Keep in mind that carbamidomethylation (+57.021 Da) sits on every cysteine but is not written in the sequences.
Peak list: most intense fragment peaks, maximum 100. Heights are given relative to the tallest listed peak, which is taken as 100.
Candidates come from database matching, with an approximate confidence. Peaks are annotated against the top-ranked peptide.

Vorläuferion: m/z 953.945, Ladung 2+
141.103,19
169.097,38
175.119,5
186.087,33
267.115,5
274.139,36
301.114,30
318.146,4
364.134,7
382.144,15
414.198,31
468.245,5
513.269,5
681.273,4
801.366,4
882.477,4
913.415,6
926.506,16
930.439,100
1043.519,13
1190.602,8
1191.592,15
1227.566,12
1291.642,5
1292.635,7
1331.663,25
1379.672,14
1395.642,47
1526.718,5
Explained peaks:
175.119: y1 +R
930.439: y10
1043.519: y11 +I
1190.602: y12 +F
1291.642: y13 +T
382.144: b3 +FSM(+15.99)
913.415: y10-NH3
318.146: b3-CH4SO
364.134: b3-H2O
186.087: int GAG
1292.635: y13 iso1
Hits:
* FSM(+15.99)FSTFIPNSQGAGGSR | fairly confident
Modified residues: oxidation on M3
Formula: C83H123N23O27S
Calculated mass: 1905.8679 Da
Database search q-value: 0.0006

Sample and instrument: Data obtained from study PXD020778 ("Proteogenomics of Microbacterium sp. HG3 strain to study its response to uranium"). The origin of the sample is Microbacterium sp. Peptides were produced with trypsin as the protease. Mass spectrometer used: Q Exactive HF.